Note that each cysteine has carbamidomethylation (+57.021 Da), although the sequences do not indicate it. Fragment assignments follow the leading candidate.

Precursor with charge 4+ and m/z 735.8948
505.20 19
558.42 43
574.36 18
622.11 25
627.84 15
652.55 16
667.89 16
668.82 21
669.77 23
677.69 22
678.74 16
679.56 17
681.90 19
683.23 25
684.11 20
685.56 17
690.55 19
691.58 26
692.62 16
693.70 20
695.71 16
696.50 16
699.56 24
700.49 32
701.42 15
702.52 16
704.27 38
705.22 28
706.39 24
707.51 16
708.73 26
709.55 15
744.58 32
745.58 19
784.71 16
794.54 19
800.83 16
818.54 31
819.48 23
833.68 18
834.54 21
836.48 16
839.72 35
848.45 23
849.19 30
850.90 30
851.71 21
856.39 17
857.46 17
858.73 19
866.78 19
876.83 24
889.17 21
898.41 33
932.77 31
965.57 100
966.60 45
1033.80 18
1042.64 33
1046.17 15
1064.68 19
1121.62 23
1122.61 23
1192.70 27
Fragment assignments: 558.42 (y5), 744.58 (y6 +W), 850.90 (y15^2), 932.77 (y16^2 +Y), 677.69 (b12^2), 848.45 (b15^2 +VWG), 898.41 (b16^2 +V), 1042.64 (b19^2 +SSD), 839.72 (b15-H2O^2), 794.54 (y14^2 or b7-H2O), 745.58 (y6 isotope)
Best match: EALKLKEGAHYLVWGVSSDLWGEKPK
Chance of being right: 99%
Monoisotopic mass: 2939.5545 Da | Precursor mass error: -1.5 ppm | Intensity explained: 21% | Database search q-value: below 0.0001 | Order taken from the database: E1-H10, V13-G15, S17-D19, G22-K26

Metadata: In terms of species, the sample is from Bos taurus. Protease used: trypsin. The instrument in this experiment was LTQ Orbitrap Velos. Low-resolution MS/MS; allow 0.5 m/z on fragment masses.